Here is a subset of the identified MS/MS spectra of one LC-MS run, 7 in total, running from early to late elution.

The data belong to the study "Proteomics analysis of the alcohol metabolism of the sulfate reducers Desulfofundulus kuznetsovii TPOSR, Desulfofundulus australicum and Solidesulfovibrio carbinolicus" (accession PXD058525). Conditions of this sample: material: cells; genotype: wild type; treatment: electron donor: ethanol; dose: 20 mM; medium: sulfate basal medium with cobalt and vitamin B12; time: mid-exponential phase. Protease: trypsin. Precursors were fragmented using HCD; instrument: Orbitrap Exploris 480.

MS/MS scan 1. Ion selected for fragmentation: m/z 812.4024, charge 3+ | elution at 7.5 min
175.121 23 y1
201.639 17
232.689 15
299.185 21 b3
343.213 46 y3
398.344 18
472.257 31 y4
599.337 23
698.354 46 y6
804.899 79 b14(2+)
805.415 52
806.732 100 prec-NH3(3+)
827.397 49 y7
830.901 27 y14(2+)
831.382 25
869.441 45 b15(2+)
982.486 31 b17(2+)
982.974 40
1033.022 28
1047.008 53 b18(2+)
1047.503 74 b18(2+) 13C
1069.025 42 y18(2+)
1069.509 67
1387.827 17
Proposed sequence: AARPHLEHQRPAEDEPEEPAR
Conf.: 0.90
Other possibilities: nothing close
Precursor mass error: +4.8 ppm; Protein match: Yip1 domain-containing protein (C3Y92_18430, A0A4P6HQN7); Position in protein: 334-354; Neutral mass: 2434.185 Da

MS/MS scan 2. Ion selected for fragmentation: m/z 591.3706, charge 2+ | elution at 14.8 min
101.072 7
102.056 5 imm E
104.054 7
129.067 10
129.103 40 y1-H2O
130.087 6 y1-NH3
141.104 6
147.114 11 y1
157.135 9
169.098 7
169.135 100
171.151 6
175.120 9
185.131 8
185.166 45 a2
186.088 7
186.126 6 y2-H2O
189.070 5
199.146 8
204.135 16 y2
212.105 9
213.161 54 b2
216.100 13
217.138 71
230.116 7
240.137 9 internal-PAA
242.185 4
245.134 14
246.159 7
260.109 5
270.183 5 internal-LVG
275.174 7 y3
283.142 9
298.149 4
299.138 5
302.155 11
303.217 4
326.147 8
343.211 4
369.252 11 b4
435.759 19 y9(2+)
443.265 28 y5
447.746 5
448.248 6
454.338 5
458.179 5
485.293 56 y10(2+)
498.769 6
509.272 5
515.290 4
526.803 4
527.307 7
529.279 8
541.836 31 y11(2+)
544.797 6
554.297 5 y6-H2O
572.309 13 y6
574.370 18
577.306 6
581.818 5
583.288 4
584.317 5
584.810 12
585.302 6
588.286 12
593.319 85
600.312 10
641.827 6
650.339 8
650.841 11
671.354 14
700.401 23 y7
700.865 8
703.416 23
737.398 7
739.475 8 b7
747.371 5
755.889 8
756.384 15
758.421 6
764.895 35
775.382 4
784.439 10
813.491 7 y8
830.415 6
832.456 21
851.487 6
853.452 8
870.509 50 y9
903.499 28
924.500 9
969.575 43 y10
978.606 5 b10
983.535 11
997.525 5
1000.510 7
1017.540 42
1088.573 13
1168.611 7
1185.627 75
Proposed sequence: VLVGLKEPAAGK
Conf.: 0.99
Other possibilities: nothing close
Precursor mass error: +7.3 ppm; Protein match: Polyamine ABC transporter ATP-binding protein (C3Y92_05455, A0A4P6HI47); Position in protein: 65-76; Neutral mass: 1180.727 Da
Likely also present: LMGATNPANAEEGTIRK, charge 3, m/z 591.64; its peaks: b2 245.134, b3 302.155, y2 303.217, y5 574.370, b6 588.286, y6 703.416, y7 832.456, y8 903.499, y9 1017.540, y10 1088.573, y11 1185.627

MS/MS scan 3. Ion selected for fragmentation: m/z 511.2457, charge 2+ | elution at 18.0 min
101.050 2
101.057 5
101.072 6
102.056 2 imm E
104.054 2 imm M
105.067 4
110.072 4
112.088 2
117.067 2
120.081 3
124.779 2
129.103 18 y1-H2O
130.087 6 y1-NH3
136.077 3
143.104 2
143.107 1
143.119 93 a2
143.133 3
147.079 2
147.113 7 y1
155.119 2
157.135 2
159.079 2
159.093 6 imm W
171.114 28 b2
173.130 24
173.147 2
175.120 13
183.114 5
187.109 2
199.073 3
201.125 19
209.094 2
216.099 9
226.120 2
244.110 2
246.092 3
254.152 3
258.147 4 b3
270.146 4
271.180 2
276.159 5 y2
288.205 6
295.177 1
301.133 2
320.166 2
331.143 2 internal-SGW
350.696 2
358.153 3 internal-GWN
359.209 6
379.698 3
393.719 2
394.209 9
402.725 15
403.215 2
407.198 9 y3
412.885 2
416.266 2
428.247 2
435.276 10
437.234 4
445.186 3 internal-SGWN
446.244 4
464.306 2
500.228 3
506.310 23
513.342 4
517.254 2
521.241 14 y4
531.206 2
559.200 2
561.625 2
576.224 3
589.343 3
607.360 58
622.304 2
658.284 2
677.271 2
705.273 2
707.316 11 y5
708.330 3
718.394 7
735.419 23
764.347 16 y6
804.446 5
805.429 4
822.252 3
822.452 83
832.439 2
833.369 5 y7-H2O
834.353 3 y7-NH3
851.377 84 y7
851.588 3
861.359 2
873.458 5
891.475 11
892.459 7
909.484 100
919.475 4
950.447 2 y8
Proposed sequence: AVSGWNMEK
Conf.: 0.99
Other possibilities: nothing close
Precursor mass error: +6.8 ppm; Protein match: Class I SAM-dependent methyltransferase (C3Y92_12390, A0A4P6HRP2); Position in protein: 193-201; Neutral mass: 1020.477 Da

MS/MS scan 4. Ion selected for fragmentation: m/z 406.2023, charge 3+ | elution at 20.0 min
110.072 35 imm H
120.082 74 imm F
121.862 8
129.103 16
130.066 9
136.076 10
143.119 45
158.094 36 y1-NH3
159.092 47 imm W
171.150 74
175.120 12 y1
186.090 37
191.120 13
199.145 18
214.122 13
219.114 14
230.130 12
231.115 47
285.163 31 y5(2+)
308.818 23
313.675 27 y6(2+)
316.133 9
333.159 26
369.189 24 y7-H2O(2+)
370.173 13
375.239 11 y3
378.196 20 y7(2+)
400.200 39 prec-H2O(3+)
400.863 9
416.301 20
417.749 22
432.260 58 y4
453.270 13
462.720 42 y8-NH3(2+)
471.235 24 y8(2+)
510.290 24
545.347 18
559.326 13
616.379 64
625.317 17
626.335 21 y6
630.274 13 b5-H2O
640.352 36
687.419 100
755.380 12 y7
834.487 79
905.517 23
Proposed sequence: QFWEGHGLSR
Conf.: 0.99
Other possibilities: nothing close
Precursor mass error: +5.4 ppm; Protein match: BREX-3 system phosphatase PglZ (pglZ, A0A4P6HJP2); Position in protein: 475-484; Neutral mass: 1215.585 Da
Likely also present: VVNAFAAELRK, charge 3, m/z 406.57; its peaks: b2 199.145, y3 416.301, y4 545.347, y5 616.379, y6 687.419, y7 834.487

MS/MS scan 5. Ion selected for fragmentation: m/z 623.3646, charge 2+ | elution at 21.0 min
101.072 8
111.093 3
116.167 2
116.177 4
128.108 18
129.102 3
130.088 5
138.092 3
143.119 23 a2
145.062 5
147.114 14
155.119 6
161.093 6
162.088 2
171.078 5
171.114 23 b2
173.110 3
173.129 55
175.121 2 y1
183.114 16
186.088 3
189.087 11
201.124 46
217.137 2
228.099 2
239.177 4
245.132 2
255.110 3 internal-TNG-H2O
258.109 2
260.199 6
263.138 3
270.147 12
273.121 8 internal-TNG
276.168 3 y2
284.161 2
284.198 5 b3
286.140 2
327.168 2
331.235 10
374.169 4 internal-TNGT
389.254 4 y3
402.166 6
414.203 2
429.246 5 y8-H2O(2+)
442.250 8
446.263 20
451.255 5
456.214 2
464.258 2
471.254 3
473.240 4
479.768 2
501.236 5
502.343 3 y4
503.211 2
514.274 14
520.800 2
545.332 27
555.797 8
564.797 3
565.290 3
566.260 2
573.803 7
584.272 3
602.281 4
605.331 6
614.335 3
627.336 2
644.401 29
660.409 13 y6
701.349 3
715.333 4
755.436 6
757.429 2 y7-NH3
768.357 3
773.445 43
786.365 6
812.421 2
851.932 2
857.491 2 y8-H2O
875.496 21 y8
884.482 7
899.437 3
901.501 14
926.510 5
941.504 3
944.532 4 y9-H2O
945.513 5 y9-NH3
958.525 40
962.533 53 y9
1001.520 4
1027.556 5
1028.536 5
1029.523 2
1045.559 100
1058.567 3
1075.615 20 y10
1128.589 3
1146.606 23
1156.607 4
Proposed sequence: AVISTNGTLITR
Conf.: 0.99
Other possibilities: nothing close
Precursor mass error: +4.6 ppm; Protein match: Pre-heme d1 synthase (ahbC, A0A4V0YR99); Position in protein: 117-128; Neutral mass: 1244.715 Da
Likely also present: VTSGQEVVDAIK, charge 2, m/z 623.34; its peaks: y1 147.114, b2 201.124, y2 260.199, y3 331.235, y4 446.263, b5 473.240, y5 545.332, b6 602.281, y6 644.401, b7 701.349, y7 773.445, y8 901.501, y9 958.525, y10 1045.559, y11 1146.606

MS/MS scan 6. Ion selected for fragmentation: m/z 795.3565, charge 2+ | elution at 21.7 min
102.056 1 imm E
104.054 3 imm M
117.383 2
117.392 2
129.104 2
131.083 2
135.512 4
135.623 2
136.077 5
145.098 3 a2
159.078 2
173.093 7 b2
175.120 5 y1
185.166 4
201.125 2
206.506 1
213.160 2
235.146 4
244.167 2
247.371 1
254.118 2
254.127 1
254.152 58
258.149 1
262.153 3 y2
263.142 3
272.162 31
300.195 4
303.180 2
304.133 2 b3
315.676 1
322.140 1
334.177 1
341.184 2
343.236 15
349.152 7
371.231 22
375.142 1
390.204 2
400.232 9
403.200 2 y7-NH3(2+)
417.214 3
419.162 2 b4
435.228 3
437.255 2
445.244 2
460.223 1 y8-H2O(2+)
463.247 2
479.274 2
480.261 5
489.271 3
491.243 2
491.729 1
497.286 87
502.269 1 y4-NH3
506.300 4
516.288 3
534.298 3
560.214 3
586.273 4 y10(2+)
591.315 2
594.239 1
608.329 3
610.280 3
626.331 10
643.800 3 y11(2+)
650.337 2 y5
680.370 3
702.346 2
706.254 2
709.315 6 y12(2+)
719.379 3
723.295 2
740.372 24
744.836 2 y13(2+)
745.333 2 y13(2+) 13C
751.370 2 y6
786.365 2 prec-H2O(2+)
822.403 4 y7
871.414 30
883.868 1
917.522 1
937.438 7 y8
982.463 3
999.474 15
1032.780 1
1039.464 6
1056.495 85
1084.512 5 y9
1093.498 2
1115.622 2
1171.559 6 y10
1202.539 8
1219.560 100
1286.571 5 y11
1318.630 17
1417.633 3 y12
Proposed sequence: TAMDSFDATMKESR
Conf.: 0.90
Other possibilities: nothing close
Precursor mass error: +7.7 ppm; Protein match: Cell entry protein (C3Y92_05460, A0A4P6HNJ0); Position in protein: 266-279; Neutral mass: 1588.698 Da
Likely also present: ASLVYGQMNEPPGAR, charge 2, m/z 795.39; its peaks: b2 159.078, b3 272.162, y3 303.180, b4 371.231, y4 400.232, y5 497.286, b5 534.298, b6 591.315, y6 626.331, b7 719.379, y7 740.372, y8 871.414, y9 999.474, y10 1056.495, b10 1093.498, y11 1219.560, y12 1318.630

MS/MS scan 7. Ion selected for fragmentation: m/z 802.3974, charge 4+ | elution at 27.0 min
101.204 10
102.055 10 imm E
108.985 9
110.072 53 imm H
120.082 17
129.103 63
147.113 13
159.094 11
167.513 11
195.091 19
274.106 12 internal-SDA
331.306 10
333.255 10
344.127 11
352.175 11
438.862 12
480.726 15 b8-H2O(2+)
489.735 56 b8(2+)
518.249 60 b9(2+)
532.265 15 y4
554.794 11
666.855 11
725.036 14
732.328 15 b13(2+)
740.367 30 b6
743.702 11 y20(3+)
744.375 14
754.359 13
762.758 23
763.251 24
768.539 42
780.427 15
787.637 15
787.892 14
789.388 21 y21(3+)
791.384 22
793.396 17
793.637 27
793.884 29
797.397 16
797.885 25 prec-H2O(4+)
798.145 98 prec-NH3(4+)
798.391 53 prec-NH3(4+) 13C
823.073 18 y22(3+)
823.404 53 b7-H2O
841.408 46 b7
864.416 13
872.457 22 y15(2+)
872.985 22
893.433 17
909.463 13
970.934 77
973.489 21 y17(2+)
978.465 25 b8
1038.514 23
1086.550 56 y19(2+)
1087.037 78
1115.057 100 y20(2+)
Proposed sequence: RVPEEETHGPESDALIRATQESLEHYGR
Conf.: 0.90
Other possibilities: nothing close
Precursor mass error: +6.7 ppm; Protein match: Lon protease (lon, A0A4P6HRY7); Position in protein: 128-155; Neutral mass: 3205.560 Da